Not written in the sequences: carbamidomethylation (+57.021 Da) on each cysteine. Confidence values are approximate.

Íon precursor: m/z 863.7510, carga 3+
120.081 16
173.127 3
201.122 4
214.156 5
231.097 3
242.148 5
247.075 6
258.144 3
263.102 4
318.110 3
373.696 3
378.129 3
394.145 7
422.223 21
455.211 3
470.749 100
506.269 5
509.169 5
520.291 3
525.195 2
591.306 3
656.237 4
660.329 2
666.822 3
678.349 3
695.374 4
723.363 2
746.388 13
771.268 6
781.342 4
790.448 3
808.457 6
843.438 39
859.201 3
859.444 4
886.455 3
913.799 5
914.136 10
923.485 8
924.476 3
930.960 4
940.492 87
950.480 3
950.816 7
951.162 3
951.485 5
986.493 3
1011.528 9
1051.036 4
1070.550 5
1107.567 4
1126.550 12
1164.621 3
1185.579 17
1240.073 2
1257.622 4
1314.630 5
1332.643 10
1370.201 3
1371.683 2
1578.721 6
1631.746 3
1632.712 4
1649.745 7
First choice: SLGIN[-17.0265]NLLDFDFMDAPPPETLMR
Chance of being right: 35%
Alternatives: SLGINN[-17.0265]LLDFDFMDAPPPETLMR (35%)
The fragments leave the site open.
Precursor neutral mass: 2588.231 Da
Ion assignments (first sequence): 120.081 (imm. F) | 173.127 (a2) | 201.122 (b2) | 231.097 (ET internal) | 247.075 (MD internal) | 258.144 (b3) | 263.102 (DF internal) | 318.110 (MDA internal) | 373.696 (y6++) | 378.129 (DFD internal) | 394.145 (DFM internal) | 422.223 (y7++) | 470.749 (y8++) | 506.269 (y9++) | 509.169 (DFMD internal) | 520.291 (y4) | 525.195 (DFDF internal) | 678.349 (b7-NH3) | 695.374 (b7) | 746.388 (y6) | 790.448 (b8-H2O) | 808.457 (b8) | 843.438 (y7) | 923.485 (b9) | 940.492 (y8) | 1011.528 (y9) | 1070.550 (b10) | 1126.550 (y10) | 1185.579 (b11) | 1314.630 (b12-H2O) | 1332.643 (b12) | 1578.721 (b14) | 1631.746 (b15-H2O) | 1632.712 (b15-NH3) | 1649.745 (b15)

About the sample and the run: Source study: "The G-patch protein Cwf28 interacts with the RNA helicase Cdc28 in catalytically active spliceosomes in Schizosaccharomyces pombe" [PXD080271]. Sample source (organism): Schizosaccharomyces pombe. Sample details: strain: h- cwf28-TAP::KanMX4; genotype: Cwf28 C-terminally TAP-tagged; material: tandem affinity purification eluate from cells; treatment: bait: Cwf28-TAP; medium: YE + 5S, 32 °C; extract: tandem affinity purification, tryptic digest. The peptides come from proteins digested with trypsin. How were the spectra acquired? On LTQ Orbitrap Elite, using HCD.